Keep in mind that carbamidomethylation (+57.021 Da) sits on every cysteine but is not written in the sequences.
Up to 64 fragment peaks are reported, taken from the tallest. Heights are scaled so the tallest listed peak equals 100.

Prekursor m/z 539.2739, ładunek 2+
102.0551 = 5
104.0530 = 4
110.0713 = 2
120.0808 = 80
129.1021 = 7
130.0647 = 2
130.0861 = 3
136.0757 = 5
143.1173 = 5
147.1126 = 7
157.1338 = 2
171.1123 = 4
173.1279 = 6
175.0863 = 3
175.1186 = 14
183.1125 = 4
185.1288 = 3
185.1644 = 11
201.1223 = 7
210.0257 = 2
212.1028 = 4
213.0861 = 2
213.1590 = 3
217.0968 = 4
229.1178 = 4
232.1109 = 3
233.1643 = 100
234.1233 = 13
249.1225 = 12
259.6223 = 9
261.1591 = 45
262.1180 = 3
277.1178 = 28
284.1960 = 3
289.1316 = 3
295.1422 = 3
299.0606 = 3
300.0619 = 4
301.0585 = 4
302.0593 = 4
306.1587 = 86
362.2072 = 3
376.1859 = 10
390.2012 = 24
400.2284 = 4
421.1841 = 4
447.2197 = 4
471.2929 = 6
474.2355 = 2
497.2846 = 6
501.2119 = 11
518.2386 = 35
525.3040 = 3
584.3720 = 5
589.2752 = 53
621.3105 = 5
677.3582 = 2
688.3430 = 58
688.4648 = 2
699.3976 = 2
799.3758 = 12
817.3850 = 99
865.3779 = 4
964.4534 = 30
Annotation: 175.1186 -> y(1) +R, 306.1587 -> y(2) +M, 421.1841 -> y(3) +D, 518.2386 -> y(4) +P, 259.6223 -> y(4)^2+, 589.2752 -> y(5) +A, 295.1422 -> y(5)^2+, 688.3430 -> y(6) +V, 817.3850 -> y(7) +E, 964.4534 -> y(8) +F, 261.1591 -> b(2) +IF, 390.2012 -> b(3) +E, 289.1316 -> y(2)-NH3, 501.2119 -> y(4)-NH3, 799.3758 -> y(7)-H2O, 233.1643 -> a(2), 362.2072 -> a(3), 143.1173 -> int(VA-CO), 171.1123 -> int(VA), 201.1223 -> int(EV-CO), 213.0861 -> int(PD), 229.1178 -> int(EV), 249.1225 -> int(FE-CO), 277.1178 -> int(FE), 376.1859 -> int(FEV), 447.2197 -> int(FEVA), 102.0551 -> imm. E, 104.0530 -> imm. M, 120.0808 -> imm. F
Best match: IFEVAPDMR
Match confidence: very high
Elemental formula: C48H76N12O14S
Calculated mass: 1076.5325 Da
Mass error: +0.7 ppm
Matched intensity: 83%
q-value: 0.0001

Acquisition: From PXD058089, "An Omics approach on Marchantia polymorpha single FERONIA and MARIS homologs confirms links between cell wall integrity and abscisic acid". The analysed material came from Marchantia polymorpha. Proteins were proteolysed with trypsin. Acquisition details: instrument Q Exactive Plus, fragmentation HCD.